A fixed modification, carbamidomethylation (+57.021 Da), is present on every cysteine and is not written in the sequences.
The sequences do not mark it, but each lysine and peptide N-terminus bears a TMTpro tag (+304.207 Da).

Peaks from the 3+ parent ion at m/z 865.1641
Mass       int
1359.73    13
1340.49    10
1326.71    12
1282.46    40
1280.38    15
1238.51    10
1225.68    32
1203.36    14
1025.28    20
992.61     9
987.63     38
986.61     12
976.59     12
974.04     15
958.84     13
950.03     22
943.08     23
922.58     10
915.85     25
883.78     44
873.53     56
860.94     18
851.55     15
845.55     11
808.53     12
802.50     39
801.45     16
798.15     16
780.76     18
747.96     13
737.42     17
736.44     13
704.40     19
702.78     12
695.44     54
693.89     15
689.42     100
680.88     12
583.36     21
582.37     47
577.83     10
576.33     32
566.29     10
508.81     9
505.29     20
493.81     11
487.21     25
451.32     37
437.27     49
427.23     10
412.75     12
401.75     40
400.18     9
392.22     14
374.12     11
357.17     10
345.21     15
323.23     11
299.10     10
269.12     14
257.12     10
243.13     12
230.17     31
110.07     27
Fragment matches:
mz,ion
451.32,y1 +K
582.37,y2 +M
695.44,y3 +I
808.53,y4 +L
922.58,y5 +N
505.29,b2 +EA
576.33,b3 +A
689.42,b4 +L
802.50,b5 +L
873.53,b6 +A
986.61,b7 +L
1359.73,b10 +EED
976.59,y6-NH3
357.17,int. DIQ
374.12,int. EED
427.23,int. IQAN
Candidate: EAALLALEEDIQANLIMK [99%]
Modified residues: only the fixed ones
Calculated monoisotopic mass: 2592.4694 Da
Precursor error: +0.4 ppm
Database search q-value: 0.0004
Protein: ATPase family gene 2 protein homolog A (AFG2A, Q8NB90)
Position in protein: 842-859
Organism: Homo sapiens

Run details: Species: Homo sapiens. The sample: run type: fraction series; material: spinal cord tissue; extract: high-pH reversed-phase peptide fraction; fraction: 86. enzyme=trypsin. Measured on Orbitrap Astral (HCD).